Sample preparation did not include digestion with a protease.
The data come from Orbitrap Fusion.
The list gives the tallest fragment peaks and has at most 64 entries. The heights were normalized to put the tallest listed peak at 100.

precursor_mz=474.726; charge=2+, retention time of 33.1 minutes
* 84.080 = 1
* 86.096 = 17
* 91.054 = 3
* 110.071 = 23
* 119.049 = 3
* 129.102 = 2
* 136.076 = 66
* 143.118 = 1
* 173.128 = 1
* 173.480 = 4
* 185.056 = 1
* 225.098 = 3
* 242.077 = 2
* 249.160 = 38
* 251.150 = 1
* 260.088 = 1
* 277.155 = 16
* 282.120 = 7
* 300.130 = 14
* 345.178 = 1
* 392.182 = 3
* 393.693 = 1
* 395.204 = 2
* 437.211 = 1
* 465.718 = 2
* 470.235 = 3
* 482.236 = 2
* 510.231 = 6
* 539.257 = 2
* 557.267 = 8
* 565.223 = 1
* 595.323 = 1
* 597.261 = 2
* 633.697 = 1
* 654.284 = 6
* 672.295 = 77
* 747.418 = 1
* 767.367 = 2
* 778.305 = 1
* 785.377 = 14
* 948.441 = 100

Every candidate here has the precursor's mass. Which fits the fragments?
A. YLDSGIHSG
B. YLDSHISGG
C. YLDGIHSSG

A = YLDSGIHSG. For the b and y ions, the match counts are 9 for A, 7 for B and 7 for C.

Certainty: 99%
Peak assignments:
m/z 300.130: y3
m/z 470.235: y5
m/z 557.267: y6
m/z 672.295: y7
m/z 785.377: y8
m/z 277.155: b2
m/z 392.182: b3
m/z 393.693: b7^2
m/z 437.211: b8^2
m/z 282.120: y3-H2O
m/z 395.204: y4-H2O
m/z 539.257: y6-H2O
m/z 654.284: y7-H2O
m/z 767.367: y8-H2O
m/z 249.160: a2
m/z 465.718: precursor-H2O^2
m/z 948.441: precursor
m/z 225.098: HS internal
m/z 242.077: DSG-H2O internal
m/z 251.150: IH internal
m/z 260.088: DSG internal
m/z 86.096: imm L/I
m/z 110.071: imm H
m/z 136.076: imm Y